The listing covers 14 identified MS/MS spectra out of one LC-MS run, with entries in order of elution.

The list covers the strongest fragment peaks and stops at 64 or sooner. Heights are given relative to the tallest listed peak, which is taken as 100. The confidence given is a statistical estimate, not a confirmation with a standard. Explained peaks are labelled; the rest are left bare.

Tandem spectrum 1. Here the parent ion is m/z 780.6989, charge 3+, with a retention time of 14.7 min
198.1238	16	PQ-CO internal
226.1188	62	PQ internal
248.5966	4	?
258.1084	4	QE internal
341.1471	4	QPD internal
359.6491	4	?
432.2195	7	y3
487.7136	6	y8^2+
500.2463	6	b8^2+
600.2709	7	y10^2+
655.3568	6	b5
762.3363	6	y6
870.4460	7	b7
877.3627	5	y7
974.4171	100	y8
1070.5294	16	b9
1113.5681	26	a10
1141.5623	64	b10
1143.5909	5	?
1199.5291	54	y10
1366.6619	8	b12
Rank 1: RLQEQSQEAAPQPDQSDEQR [90%]
Chemical formula: C93H150N32O39
Theoretical neutral mass: 2339.0738 Da
Precursor error: +0.5 ppm
Explained intensity: 97%
Organism: Paracoccus denitrificans
Precursor neutral mass: 2339.075 Da
Order not shown by the fragments: R1-Q5, S6-Q7, P11-Q12, Q15-D17, E18-R20

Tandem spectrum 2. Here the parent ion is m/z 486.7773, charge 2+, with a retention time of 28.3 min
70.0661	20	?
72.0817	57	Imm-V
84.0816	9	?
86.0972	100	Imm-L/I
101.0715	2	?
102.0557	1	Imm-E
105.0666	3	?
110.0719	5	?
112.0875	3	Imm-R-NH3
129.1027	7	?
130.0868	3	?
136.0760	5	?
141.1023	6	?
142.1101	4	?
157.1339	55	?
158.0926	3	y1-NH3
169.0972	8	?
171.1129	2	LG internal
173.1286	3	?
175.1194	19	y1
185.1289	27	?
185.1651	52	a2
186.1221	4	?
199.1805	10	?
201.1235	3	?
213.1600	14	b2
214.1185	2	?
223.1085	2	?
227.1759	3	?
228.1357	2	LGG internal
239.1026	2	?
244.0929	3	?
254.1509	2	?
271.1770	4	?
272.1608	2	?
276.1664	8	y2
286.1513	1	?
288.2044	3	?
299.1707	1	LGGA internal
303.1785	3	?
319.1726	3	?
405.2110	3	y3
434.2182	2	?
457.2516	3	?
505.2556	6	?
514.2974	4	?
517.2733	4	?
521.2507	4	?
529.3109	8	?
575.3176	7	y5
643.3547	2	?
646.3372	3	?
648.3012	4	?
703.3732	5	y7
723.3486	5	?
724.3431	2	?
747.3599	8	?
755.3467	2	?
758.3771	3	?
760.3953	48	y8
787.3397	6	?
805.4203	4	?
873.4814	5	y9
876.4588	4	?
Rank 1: VLGGAGIETR [99%]
Chemical formula: C41H73N13O14
Theoretical neutral mass: 971.5400 Da
Precursor error: +0.1 ppm
Explained intensity: 54%
Precursor neutral mass: 971.540 Da
Order not shown by the fragments: G4-A5, G6-I7
Probable second peptide in the scan: GGVDNPLGSR [z=2] - 214.1185 is b3, 319.1726 is y3, 529.3109 is y5, 643.3547 is y6, 758.3771 is y7

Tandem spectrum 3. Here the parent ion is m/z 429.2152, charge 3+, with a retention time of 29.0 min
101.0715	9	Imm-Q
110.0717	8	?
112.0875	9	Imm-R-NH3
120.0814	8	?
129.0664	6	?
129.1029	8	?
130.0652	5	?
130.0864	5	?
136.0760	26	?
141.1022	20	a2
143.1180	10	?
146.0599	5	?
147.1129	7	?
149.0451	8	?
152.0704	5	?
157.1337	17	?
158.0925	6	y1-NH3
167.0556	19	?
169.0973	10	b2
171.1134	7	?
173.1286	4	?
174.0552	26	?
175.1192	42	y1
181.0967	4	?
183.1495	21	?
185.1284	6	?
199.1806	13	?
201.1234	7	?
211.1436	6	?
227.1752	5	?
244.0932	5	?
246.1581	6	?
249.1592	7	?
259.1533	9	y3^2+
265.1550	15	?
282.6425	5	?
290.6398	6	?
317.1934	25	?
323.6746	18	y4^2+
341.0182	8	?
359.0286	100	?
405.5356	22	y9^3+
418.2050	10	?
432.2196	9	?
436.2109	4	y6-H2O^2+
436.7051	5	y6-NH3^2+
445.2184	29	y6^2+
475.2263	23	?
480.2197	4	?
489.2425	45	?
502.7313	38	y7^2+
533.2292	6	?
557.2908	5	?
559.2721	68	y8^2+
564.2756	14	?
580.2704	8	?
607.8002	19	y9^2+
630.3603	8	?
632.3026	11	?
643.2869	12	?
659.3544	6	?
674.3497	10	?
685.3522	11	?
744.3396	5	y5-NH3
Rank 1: APLDQDEWRR [99%]
Chemical formula: C55H84N18O18
Theoretical neutral mass: 1284.6211 Da
Precursor error: +2.1 ppm
Explained intensity: 34%
Organism: Paracoccus denitrificans
Precursor neutral mass: 1284.624 Da
Order not shown by the fragments: Q5-D6, W8-R9
Probable second peptide in the scan: DKLEAAGLGDAAR [z=3] - 246.1581 is y2, 317.1934 is y3, 432.2196 is y4, 489.2425 is y5, 557.2908 is b5, 685.3522 is b7

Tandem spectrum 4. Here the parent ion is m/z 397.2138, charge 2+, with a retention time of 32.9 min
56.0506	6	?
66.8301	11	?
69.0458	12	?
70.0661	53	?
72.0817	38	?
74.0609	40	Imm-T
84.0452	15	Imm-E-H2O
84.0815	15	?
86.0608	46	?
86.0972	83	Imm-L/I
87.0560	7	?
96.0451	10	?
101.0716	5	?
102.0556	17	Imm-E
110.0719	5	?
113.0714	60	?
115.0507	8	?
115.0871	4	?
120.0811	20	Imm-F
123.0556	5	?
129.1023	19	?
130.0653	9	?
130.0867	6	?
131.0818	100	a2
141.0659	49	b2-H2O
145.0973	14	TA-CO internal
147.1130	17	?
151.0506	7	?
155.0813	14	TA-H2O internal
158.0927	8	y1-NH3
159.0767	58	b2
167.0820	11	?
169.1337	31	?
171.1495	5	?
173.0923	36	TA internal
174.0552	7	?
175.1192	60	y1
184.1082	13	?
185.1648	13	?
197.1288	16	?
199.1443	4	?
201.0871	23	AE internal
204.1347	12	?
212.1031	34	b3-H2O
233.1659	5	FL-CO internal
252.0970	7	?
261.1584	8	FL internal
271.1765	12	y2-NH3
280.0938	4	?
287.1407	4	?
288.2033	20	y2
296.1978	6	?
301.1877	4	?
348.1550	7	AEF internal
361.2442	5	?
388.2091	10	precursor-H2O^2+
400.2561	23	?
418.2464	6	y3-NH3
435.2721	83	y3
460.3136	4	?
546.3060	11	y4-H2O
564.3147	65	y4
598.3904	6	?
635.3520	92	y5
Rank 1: GTAEFLR [99%]
Chemical formula: C35H56N10O11
Theoretical neutral mass: 792.4130 Da
Precursor error: +0.1 ppm
Explained intensity: 63%
Organism: Paracoccus denitrificans
Precursor neutral mass: 792.413 Da
Order not shown by the fragments: G1-T2

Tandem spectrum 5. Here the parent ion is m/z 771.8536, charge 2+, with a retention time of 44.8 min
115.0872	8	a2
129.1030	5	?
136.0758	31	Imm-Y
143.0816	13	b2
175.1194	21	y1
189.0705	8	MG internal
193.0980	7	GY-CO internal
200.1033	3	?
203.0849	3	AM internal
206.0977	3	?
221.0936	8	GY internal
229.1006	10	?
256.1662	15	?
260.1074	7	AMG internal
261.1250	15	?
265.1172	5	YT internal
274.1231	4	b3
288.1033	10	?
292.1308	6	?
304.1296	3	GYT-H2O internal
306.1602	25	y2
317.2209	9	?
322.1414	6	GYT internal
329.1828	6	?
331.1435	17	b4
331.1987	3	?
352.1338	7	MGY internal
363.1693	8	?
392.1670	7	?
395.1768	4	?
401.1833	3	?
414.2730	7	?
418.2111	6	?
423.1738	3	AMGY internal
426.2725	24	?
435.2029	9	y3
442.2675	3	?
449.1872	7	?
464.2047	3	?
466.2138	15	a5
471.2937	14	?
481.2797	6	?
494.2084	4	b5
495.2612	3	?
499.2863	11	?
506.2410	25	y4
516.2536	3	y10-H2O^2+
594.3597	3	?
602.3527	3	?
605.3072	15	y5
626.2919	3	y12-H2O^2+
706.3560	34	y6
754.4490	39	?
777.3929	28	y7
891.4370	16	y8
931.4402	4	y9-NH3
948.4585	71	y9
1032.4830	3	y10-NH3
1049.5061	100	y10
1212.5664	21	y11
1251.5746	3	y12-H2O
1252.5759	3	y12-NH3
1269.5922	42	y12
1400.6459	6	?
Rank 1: AAMGYTGNATVAEMR [99%]
Chemical formula: C63H103N19O22S2
Theoretical neutral mass: 1541.6966 Da
Precursor error: -2.6 ppm
Explained intensity: 70%
Organism: Paracoccus denitrificans
Precursor neutral mass: 1541.693 Da
Order not shown by the fragments: none

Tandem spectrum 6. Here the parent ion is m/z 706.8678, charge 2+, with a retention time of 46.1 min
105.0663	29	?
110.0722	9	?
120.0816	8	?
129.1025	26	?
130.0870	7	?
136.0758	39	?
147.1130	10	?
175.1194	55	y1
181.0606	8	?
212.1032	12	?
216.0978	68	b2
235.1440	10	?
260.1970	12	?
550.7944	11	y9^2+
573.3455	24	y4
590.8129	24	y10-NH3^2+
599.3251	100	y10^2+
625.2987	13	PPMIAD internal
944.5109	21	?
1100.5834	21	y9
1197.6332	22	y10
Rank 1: SQPPMIADELRR [90%]
Chemical formula: C59H101N19O19S
Theoretical neutral mass: 1411.7242 Da
Precursor error: -2.2 ppm
Explained intensity: 64%
Organism: Paracoccus denitrificans
Precursor neutral mass: 1411.721 Da
Order not shown by the fragments: S1-Q2, P4-D8, E9-R11

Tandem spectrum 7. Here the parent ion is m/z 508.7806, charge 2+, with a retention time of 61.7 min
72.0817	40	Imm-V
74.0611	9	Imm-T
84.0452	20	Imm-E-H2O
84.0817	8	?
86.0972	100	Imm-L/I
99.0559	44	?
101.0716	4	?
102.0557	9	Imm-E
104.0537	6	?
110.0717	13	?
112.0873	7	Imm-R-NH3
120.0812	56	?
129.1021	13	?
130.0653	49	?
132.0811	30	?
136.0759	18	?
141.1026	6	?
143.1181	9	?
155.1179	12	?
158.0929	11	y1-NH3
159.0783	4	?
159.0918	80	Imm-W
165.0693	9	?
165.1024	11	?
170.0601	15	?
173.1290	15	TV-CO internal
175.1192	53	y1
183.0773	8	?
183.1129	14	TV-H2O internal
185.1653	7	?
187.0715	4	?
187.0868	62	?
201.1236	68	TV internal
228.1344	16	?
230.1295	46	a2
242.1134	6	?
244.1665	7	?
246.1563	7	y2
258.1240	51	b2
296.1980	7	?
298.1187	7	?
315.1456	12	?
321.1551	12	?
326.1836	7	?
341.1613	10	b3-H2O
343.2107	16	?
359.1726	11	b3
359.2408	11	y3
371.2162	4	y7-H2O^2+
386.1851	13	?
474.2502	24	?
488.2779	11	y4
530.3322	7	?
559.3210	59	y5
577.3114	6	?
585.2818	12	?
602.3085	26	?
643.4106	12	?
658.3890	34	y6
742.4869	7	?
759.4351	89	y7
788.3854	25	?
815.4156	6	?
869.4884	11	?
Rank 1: AWTVAEIAR [99%]
Chemical formula: C46H73N13O13
Theoretical neutral mass: 1015.5451 Da
Precursor error: +1.5 ppm
Explained intensity: 55%
Organism: Paracoccus denitrificans
Precursor neutral mass: 1015.547 Da
Order not shown by the fragments: A1-W2

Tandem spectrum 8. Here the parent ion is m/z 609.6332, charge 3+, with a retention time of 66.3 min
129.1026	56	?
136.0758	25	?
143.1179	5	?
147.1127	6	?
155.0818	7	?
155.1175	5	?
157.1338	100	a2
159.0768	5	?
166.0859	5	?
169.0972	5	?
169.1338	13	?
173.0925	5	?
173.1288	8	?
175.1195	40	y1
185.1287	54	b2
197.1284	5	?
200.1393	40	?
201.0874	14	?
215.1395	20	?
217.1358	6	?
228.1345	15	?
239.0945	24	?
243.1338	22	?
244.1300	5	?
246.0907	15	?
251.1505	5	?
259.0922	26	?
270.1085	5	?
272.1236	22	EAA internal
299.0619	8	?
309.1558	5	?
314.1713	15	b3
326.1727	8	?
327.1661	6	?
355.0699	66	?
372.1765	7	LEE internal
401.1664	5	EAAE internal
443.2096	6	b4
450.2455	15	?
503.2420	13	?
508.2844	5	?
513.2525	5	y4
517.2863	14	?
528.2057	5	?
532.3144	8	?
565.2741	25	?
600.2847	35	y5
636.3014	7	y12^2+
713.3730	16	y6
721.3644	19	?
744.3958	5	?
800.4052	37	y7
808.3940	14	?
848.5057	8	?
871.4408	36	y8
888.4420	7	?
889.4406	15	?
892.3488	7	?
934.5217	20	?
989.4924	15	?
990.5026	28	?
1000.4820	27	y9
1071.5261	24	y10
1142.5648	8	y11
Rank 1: ALEEIEAAEASLSSNHR [99%]
Chemical formula: C75H123N23O30
Theoretical neutral mass: 1825.8806 Da
Precursor error: -1.6 ppm
Explained intensity: 40%
Organism: Paracoccus denitrificans
Precursor neutral mass: 1825.878 Da
Order not shown by the fragments: A1-L2, S14-H16

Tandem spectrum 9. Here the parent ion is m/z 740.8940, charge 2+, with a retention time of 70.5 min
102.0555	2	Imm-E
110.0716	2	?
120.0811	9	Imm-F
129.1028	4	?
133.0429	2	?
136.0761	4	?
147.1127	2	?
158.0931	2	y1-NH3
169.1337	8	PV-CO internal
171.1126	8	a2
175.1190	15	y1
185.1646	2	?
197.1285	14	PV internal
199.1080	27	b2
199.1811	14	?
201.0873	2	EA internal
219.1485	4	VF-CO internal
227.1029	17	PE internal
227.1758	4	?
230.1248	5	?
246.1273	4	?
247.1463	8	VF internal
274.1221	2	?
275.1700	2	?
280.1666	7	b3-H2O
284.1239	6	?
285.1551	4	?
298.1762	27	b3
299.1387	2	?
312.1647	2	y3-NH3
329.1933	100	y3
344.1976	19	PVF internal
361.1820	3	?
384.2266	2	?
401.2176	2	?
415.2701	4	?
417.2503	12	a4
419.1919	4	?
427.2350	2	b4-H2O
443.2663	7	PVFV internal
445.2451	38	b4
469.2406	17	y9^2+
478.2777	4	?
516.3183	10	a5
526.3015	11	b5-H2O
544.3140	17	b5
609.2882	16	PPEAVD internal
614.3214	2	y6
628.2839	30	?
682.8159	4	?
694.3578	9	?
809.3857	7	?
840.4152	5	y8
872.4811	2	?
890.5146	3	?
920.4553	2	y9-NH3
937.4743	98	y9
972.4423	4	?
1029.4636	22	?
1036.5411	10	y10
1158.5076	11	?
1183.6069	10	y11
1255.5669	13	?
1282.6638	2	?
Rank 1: TPVFVPPEAVDPGR [99%]
Chemical formula: C68H105N17O20
Theoretical neutral mass: 1479.7722 Da
Precursor error: +0.9 ppm
Explained intensity: 74%
Organism: Paracoccus denitrificans
Precursor neutral mass: 1479.773 Da
Order not shown by the fragments: T1-P2, P7-E8, A9-D11, P12-G13

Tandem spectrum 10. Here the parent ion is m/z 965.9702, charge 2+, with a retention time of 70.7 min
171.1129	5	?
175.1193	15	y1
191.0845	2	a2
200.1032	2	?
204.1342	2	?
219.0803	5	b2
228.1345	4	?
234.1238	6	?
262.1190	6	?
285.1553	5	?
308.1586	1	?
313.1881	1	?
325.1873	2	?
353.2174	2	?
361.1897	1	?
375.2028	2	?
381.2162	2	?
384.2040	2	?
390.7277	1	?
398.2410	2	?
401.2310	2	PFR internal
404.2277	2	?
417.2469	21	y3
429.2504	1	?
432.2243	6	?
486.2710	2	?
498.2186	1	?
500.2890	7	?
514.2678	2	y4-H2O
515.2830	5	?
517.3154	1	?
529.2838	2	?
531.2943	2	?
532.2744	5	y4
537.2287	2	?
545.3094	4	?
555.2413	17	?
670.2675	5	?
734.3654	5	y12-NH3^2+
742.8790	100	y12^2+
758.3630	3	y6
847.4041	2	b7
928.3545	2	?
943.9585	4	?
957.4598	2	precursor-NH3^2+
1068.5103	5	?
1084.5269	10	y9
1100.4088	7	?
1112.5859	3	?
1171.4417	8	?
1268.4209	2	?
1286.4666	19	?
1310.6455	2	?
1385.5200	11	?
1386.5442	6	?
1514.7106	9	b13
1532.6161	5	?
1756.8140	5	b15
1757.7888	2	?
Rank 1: SMLDPFRPQTPEDIER [90%]
Chemical formula: C83H131N23O28S
Theoretical neutral mass: 1929.9255 Da
Precursor error: +0.2 ppm
Explained intensity: 51%
Organism: Paracoccus denitrificans
Precursor neutral mass: 1929.926 Da
Order not shown by the fragments: S1-M2, L3-D4, P5-R7, P8-T10, P11-E12, I14-E15

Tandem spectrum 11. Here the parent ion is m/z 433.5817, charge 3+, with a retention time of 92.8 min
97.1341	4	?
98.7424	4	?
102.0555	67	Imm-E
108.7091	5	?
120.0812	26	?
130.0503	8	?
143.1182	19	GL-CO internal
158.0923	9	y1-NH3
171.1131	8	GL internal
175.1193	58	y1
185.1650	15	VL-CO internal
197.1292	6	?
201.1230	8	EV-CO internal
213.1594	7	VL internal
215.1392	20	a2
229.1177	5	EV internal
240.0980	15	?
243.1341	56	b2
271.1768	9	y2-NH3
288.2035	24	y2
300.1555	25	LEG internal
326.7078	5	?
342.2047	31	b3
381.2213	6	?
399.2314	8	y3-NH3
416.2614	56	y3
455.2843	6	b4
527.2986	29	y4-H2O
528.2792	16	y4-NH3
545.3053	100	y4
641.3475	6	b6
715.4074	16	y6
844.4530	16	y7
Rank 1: LEVLEGLEQLR [99%]
Chemical formula: C57H99N15O19
Theoretical neutral mass: 1297.7242 Da
Precursor error: -0.7 ppm
Explained intensity: 89%
Organism: Paracoccus denitrificans
Precursor neutral mass: 1297.723 Da
Order not shown by the fragments: L1-E2

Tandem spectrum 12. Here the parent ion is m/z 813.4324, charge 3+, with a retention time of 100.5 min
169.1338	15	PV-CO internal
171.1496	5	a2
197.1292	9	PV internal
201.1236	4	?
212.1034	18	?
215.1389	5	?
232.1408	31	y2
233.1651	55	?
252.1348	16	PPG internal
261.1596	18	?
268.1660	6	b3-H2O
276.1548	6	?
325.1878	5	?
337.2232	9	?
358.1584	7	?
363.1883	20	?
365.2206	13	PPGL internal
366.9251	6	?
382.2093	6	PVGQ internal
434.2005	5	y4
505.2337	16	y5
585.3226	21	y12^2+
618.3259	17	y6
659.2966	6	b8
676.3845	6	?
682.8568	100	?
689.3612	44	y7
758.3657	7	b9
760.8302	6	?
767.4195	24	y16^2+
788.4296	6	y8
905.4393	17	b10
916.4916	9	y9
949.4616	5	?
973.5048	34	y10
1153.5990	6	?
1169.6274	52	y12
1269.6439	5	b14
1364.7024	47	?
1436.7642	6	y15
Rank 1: VVSSGDGGVFPPGLPVGQVALASDGR [90%]
Chemical formula: C107H172N30O35
Theoretical neutral mass: 2437.2601 Da
Precursor error: +6.2 ppm
Explained intensity: 54%
Organism: Paracoccus denitrificans
Precursor neutral mass: 2437.275 Da
Order not shown by the fragments: V1-G8, P12-L14, P15-V16, S23-D24, G25-R26

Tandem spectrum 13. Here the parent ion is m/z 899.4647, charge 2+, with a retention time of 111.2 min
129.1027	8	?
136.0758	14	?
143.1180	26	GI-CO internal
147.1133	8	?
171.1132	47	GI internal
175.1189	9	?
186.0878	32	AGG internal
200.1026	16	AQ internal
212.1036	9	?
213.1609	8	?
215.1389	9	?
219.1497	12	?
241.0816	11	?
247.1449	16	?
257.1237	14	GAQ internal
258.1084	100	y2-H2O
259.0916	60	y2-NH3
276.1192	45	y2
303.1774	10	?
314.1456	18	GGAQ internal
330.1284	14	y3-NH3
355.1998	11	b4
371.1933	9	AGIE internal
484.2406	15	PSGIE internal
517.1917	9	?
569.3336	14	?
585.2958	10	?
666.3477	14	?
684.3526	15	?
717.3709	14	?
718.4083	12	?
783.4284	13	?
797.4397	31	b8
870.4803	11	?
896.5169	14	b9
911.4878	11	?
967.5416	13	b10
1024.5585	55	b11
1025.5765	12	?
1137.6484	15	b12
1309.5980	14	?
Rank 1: IPSGIETVVAGIEAGGAQE [90%]
Chemical formula: C77H128N20O29
Theoretical neutral mass: 1796.9156 Da
Precursor error: -0.4 ppm
Explained intensity: 67%
Organism: Paracoccus denitrificans
Precursor neutral mass: 1796.915 Da
Order not shown by the fragments: I1-G4, I5-V8, E13-A17, Q18-E19

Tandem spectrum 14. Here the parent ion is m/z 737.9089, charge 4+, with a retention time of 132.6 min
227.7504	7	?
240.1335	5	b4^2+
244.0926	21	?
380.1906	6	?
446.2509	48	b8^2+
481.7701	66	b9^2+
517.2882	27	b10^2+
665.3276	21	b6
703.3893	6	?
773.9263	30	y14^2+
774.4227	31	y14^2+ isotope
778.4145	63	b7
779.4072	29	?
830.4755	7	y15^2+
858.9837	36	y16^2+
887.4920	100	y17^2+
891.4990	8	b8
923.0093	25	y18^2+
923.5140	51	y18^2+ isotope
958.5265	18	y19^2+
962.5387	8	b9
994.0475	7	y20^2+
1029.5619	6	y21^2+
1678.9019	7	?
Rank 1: HLDLDAIIAAAAGGIAAQPFRPLPPPAER [90%]
Chemical formula: C134H214N38O37
Theoretical neutral mass: 2947.6032 Da
Precursor error: +1.1 ppm
Explained intensity: 88%
Organism: Paracoccus denitrificans
Precursor neutral mass: 2947.606 Da
Order not shown by the fragments: H1-L4, D5-A6, A16-R29

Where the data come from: Species sampled: Paracoccus denitrificans PD1222. The study asks how marine Proteobacteria assimilate glyoxylate derived from glycolate, and proposes the β-hydroxyaspartate cycle. The proteome of Paracoccus denitrificans grown on glycolate was compared with growth on succinate, with four replicate cultures per carbon source. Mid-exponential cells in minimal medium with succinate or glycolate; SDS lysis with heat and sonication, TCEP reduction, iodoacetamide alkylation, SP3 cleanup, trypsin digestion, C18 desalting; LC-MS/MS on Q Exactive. Recorded for this sample: strain: PD1222; material: cells; time: mid-exponential phase; extract: SDS lysate, tryptic peptides (SP3). The protein sample was treated with trypsin for digestion. The data come from Q Exactive.